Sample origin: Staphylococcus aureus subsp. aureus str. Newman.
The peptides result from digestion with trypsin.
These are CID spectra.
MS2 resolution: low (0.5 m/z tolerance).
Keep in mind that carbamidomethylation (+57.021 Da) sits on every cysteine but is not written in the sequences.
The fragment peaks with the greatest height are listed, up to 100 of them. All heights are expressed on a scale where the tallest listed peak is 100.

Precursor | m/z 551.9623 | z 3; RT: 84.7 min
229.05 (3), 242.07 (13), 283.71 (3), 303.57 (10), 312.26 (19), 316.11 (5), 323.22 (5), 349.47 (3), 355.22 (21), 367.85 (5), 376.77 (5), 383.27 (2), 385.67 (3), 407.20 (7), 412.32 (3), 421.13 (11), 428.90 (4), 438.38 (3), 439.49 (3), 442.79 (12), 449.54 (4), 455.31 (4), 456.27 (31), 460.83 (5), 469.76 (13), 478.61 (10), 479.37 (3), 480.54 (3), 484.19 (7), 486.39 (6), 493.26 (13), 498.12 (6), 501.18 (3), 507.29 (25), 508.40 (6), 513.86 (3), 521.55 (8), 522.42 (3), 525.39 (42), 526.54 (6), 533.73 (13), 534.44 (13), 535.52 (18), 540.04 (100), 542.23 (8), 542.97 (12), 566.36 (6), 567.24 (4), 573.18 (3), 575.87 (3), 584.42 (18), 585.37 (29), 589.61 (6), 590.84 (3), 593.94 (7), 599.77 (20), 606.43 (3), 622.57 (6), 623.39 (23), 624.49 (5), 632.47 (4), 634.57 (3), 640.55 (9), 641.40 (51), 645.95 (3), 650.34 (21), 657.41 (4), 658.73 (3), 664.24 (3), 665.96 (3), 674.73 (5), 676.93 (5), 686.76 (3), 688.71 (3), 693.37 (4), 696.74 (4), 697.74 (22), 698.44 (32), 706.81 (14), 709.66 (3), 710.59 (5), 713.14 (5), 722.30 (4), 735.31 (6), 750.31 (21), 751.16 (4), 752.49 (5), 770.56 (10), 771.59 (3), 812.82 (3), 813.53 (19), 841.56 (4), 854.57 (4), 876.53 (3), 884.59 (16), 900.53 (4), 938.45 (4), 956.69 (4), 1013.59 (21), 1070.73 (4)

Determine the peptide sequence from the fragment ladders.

The uncharged mass of the precursor at m/z 551.9623 (3+) is 1652.865 Da.

y ions, from the C-terminus, starting at water plus a proton (19.018):
y? 242.07: +223.05 = an unresolved gap
y? 355.22: +113.15 = L/I
y? 456.27: +101.05 = T
y? 584.42: +128.15 = K/Q
y? 641.40: +56.98 = G
y? 770.56: +129.16 = E
y? 841.56: +71.00 = A
Between the last y ion and the whole peptide (MH+): 812.31 = an unresolved gap

b ladder, read from the N-terminal end, beginning with a proton (1.007):
b? 323.22: +322.21 = an unresolved gap
b? 486.39: +163.17 = Y
b? 585.37: +98.98 = V
b? 698.44: +113.07 = L/I
b? 813.53: +115.09 = D
b? 884.59: +71.06 = A
b? 1013.59: +129.00 = E

These steps get as far as [322.21]YVLDAEG(K/Q)TL[223.05], leaving the gaps open. I and L are not distinguished.

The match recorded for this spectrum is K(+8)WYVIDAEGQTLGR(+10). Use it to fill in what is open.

K(+8)W accounts for the 322.21 gap (calc. 322.188).
GR(+10) accounts for the 223.05 gap (calc. 223.131).
The peptide's calculated mass is 1652.864 Da.

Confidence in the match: high, 99%
Assigned peaks: y(2) (242.07), y(3) (355.22), y(4) (456.27), y(5) (584.42), y(6) (641.40), y(7) (770.56), y(8) (841.56), y(8) 2+ (421.13), y(9) 2+ (478.61), y(10) 2+ (535.52), b(2) (323.22), b(3) (486.39), b(4) (585.37), b(5) (698.44), b(6) (813.53), b(7) (884.59), b(7) 2+ (442.79), b(8) (1013.59), b(8) 2+ (507.29), b(10) 2+ (599.77), b(11) 2+ (650.34), b(12) 2+ (706.81), y(5)-H2O (566.36), y(6)-H2O (623.39), y(9)-H2O 2+ (469.76), y(6)-H2O 13C (624.49), y(7) 13C (771.59)